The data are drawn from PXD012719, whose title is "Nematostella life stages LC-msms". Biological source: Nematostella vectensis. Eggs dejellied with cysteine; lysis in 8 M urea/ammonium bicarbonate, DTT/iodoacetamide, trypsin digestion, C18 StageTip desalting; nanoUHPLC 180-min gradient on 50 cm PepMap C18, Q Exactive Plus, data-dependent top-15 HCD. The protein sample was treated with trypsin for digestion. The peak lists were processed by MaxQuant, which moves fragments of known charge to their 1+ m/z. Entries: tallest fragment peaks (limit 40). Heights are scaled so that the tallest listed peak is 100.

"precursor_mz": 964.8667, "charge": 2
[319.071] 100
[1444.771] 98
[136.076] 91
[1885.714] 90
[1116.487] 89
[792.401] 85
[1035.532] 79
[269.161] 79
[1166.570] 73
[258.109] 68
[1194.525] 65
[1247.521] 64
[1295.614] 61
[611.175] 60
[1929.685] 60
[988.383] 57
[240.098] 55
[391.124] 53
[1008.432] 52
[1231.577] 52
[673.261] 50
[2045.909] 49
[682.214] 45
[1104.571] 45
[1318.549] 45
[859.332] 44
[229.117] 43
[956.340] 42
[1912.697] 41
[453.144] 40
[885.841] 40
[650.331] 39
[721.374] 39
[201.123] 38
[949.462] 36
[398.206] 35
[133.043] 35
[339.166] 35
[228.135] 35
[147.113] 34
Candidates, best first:
#1 (+43.01)-DC(+57.02)YEAMKEWC(+57.02)DEHL - strong
Modifications: carbamylation on the N-terminus, carbamidomethylation on C2 and carbamidomethylation on C10; Explained intensity: 41%; Bond coverage: 10 of 13; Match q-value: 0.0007; Order taken from the database: Y3-E4, C10-D11, H13-L14
Explained peaks: [(269.161, "y2"), (398.206, "y3"), (673.261, "y5"), (859.332, "y6"), (988.383, "y7"), (1116.487, "y8"), (1247.521, "y9"), (1318.549, "y10"), (885.841, "y13²⁺"), (319.071, "b2"), (611.175, "b4"), (682.214, "b5"), (956.340, "parent-NH3²⁺"), (453.144, "int(C(+57.02)YE)"), (133.043, "immonium C(cam)"), (136.076, "immonium Y")]